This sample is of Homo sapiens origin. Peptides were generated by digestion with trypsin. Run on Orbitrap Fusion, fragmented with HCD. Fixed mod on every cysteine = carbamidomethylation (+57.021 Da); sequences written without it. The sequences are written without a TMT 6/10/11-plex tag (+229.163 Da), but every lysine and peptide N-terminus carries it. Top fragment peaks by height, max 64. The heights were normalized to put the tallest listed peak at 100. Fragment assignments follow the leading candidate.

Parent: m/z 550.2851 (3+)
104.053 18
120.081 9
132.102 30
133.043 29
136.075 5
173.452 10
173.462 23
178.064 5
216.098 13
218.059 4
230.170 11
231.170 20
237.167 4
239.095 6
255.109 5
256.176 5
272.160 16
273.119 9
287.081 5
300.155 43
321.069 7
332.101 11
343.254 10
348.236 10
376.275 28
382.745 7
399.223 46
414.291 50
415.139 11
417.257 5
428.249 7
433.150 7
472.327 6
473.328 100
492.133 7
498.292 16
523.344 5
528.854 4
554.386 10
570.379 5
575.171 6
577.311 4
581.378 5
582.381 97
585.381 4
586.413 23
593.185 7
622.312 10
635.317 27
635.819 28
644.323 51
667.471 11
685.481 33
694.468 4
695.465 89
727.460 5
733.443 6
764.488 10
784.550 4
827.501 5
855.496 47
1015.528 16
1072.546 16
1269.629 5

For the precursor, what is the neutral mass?
1647.833 Da, from (m/z − 1.00728) × 3.

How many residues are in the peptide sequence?
13 residues.

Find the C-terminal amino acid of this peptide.
Leucine or isoleucine, symbol L/I.

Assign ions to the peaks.
| m/z | ion |
|---|---|
| 582.38 | b4+ |
| 695.47 | b5+ |
| 414.29 | b2+ |
| 855.50 | b6+ |
| 132.10 | y1+ |
| 133.04 | immonium C(cam) |
| 231.17 | y2+ |
| 104.05 | immonium M |
| 1072.55 | b8+ |
| 1015.53 | b7+ |
| 332.10 | CGN internal |
| 667.47 | a5+ |
| 230.17 | intact tag |
| 343.25 | b1+ |
| 554.39 | a4+ |
| 273.12 | GNT internal |
| 433.15 | CGNT internal |
| 492.13 | CCGN internal |
| 1269.63 | b10-H2O+ |
| 255.11 | GNT-H2O internal |
| 827.50 | a6+ |

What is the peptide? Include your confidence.
LAPALCCGNTMVL - 0.99

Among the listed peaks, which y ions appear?
y1 and y2.